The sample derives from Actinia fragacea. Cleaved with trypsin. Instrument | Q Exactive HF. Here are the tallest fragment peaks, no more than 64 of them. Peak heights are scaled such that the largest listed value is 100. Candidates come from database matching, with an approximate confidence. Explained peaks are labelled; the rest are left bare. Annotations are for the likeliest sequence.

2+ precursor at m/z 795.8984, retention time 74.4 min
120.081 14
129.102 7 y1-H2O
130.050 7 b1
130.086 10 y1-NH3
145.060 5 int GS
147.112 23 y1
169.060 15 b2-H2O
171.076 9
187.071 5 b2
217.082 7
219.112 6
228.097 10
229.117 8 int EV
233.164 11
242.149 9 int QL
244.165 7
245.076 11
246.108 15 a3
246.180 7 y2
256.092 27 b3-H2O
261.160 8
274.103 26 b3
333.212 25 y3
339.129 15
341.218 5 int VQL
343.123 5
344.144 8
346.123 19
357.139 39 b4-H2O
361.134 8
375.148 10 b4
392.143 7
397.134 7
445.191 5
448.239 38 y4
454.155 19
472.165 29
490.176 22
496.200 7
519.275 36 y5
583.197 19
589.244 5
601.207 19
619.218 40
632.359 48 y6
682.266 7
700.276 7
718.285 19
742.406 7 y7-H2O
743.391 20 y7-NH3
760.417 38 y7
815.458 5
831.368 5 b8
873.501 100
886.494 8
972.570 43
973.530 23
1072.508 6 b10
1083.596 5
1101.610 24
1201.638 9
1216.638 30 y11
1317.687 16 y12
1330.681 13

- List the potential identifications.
  [Acetyl]-SGSTEEVVQLADSVK
Conf.: high
Other contenders: n/a

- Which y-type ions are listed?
  y1, y2, y3, y4, y5, y6, y7, y11 and y12.